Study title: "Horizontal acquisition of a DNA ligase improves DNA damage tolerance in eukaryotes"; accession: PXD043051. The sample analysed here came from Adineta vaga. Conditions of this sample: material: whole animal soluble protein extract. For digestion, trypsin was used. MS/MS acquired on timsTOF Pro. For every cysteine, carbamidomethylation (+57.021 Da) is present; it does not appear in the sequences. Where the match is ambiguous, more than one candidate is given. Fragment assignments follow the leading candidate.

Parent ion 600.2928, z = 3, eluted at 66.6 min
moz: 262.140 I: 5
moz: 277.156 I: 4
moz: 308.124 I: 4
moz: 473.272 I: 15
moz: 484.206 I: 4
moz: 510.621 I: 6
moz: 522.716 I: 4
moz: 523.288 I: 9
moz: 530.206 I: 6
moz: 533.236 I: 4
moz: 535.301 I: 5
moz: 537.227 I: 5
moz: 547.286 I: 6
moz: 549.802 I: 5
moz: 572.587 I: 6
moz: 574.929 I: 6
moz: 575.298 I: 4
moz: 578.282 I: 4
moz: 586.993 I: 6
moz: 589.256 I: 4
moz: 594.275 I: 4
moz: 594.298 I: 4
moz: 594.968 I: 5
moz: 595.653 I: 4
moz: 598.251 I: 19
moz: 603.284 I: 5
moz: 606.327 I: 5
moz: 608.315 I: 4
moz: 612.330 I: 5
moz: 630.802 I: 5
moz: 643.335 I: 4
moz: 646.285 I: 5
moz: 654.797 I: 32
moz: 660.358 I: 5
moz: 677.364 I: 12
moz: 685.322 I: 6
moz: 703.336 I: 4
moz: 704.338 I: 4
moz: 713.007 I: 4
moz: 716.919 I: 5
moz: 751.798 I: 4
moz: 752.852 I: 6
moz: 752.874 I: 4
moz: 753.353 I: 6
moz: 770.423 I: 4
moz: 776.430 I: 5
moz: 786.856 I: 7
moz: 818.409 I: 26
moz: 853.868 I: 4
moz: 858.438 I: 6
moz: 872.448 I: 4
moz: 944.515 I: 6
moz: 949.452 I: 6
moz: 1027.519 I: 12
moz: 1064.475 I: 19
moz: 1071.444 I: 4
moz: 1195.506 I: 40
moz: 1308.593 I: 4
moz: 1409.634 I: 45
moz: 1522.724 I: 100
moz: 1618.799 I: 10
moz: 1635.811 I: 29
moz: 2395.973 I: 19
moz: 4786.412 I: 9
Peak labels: y2 +DK at 262.140, y4 +RE at 547.286, y5 +L at 660.358, y7 +EC at 949.452, y8 +D at 1064.475, y9 +M at 1195.506, y9++ at 598.251, y10 +L at 1308.593, y10++ at 654.797, y11 +T at 1409.634, y12 +L at 1522.724, y13 +L at 1635.811, y13++ at 818.409, b2 +YL at 277.156, y5-NH3 at 643.335, y9-H2O++ at 589.256, y10-NH3++ at 646.285, y12-H2O++ at 752.852, y12-NH3++ at 753.353, y13-NH3 at 1618.799, b4-H2O at 473.272, prec-H2O+++ at 594.298
Rank 1: YLLTLMDECLREDK (99%)
Formula: C77H127N19O26S2
Calculated monoisotopic mass: 1797.8641 Da
Matched intensity: 62%
Bonds covered: 10 of 13
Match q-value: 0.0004
Measured neutral mass: 1797.857 Da
Residues the ladder does not order: E8-C9, R11-E12, D13-K14